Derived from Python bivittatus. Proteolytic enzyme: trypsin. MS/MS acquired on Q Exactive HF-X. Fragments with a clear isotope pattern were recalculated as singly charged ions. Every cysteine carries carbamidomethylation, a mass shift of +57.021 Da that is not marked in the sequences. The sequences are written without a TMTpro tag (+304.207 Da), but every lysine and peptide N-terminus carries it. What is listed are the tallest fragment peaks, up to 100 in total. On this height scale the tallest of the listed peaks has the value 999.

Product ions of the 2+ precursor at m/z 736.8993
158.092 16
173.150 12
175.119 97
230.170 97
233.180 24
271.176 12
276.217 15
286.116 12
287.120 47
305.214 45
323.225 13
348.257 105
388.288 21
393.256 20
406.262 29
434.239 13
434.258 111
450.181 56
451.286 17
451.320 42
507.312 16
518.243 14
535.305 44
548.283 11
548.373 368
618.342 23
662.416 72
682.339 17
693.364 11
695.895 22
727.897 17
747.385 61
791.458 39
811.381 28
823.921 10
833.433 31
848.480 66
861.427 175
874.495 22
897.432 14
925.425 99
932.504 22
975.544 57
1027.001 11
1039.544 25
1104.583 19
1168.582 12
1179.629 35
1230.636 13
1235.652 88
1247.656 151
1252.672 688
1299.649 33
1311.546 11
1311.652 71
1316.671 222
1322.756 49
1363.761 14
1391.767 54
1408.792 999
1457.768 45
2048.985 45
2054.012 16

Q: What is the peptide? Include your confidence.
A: ETM(+15.99)ENPK
Confidence: 0.99

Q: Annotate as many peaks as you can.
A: 305.214 cleaved tag, 406.262 a1, 434.258 b1, 451.320 y1, 507.312 a2, 535.305 b2, 548.373 y2, 618.342 b3-64, 662.416 y3, 682.339 b3, 727.897 p-18(2+), 747.385 b4-64, 791.458 y4, 811.381 b4, 861.427 b5-64, 874.495 y5-64, 897.432 a5, 925.425 b5, 975.544 y6-64, 1039.544 y6

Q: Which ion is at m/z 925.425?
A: The peak at m/z 925.425 is b5: the first 5 residues (ETMEN), charge 1+.

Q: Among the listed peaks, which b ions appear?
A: b1, b2, b3, b4 and b5.

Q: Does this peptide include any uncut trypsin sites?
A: Missed cleavages: none.

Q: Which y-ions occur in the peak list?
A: y1, y2, y3, y4 and y6.